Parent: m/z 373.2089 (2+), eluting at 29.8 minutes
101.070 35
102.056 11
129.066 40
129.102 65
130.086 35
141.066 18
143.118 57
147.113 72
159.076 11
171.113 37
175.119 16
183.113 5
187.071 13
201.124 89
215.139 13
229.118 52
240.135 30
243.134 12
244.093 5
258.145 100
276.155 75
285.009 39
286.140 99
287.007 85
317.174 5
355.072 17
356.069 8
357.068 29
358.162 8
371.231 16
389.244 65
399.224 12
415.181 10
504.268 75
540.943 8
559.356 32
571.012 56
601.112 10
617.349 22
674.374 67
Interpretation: AGLDIEK - 99%
Elemental formula: C32H56N8O12
Calculated monoisotopic mass: 744.4018 Da
Mass error: +2.0 ppm
Cleavages seen: 6 of 6
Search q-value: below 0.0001
Peak identities: y1 = 147.113 | y2 = 276.155 | y3 = 389.244 | y4 = 504.268 | y5 = 617.349 | y6 = 674.374 | b2 = 129.066 | y1-H2O = 129.102 | y1-NH3 = 130.086 | y2-H2O = 258.145 | y3-H2O = 371.231 | a2 = 101.070 | internal GL-CO = 143.118 | internal GL = 171.113 | internal LD-CO = 201.124 | internal IE-CO = 215.139 | internal LD = 229.118 | internal IE = 243.134 | internal GLD = 286.140 | internal DIE = 358.162 | internal GLDI = 399.224 | immonium E = 102.056

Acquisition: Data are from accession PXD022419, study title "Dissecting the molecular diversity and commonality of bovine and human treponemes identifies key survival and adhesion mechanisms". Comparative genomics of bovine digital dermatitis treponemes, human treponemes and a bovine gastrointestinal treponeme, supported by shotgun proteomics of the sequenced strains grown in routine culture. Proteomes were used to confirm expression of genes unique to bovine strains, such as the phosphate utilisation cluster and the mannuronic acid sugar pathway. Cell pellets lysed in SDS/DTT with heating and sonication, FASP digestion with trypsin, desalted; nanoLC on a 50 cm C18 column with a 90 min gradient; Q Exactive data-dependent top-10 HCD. Experimental condition: material: cell pellet. Digestion of the proteins employed trypsin. Measured on Q Exactive.